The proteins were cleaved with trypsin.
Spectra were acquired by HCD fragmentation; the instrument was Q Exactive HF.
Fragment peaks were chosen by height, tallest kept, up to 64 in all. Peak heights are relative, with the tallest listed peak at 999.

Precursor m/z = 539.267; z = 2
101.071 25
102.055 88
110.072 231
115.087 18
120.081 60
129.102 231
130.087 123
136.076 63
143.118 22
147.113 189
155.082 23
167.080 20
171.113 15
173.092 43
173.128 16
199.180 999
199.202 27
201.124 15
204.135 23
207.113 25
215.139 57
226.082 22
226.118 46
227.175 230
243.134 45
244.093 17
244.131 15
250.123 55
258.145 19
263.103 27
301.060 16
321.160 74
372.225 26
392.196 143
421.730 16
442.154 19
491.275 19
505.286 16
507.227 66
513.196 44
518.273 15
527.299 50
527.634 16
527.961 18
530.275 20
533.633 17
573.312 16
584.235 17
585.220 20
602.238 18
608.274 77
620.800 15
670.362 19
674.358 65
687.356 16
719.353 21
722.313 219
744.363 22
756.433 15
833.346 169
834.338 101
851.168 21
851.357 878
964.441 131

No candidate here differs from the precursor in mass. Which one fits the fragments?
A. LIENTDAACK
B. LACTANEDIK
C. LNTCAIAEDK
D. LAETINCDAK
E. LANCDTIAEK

Answer: A, LIENTDAACK.

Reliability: 99%
Fragment annotation: 102.055 = E immonium | 129.102 = y1-H2O | 130.087 = y1-NH3 | 147.113 = y1 | 199.180 = a2 | 215.139 = internal IE-CO | 226.082 = internal EN-H2O | 227.175 = b2 | 243.134 = internal IE | 244.093 = internal EN | 250.123 = y2 | 321.160 = y3 | 392.196 = y4 | 507.227 = y5 | 608.274 = y6 | 722.313 = y7 | 833.346 = y8-H2O | 834.338 = y8-NH3 | 851.357 = y8 | 964.441 = y9